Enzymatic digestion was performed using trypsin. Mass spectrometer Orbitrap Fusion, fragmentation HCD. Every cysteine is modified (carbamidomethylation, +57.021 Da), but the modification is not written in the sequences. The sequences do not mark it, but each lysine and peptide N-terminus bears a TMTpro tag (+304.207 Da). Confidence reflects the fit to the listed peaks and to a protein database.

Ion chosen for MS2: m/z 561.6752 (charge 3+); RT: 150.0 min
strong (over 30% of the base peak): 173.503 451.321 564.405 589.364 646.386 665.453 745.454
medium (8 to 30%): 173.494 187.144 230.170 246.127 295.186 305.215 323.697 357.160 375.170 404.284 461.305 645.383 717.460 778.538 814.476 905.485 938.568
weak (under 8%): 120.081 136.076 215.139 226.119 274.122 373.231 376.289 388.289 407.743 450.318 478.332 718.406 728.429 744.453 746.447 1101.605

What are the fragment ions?
451.321 [y1+], 564.405 [y2+], 665.453 [y3+], 778.538 [y4+], 938.568 [y5+], 404.284 [b1+], 461.305 [b2+], 589.364 [b3+], 646.386 [b4+], 745.454 [b5+], 905.485 [b6+], 728.429 [b5-NH3+], 1101.605 [b8-H2O+], 376.289 [a1+], 717.460 [a5+], 187.144 [internal-LT-CO], 215.139 [internal-LT], 246.127 [internal-CL-CO], 274.122 [internal-CL], 357.160 [internal-CLT-H2O], 375.170 [internal-CLT], 305.215 [cleaved tag]

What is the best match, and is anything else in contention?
{"VGQGVCLTLK": 0.99}

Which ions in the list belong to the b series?
b1, b2, b3, b4, b5 and b6.

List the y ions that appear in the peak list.
y1, y2, y3, y4 and y5.

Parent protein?
Protein RRP5 homolog (Pdcd11, Q6NS46), residues 972 to 981.

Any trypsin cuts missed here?
Zero missed sites.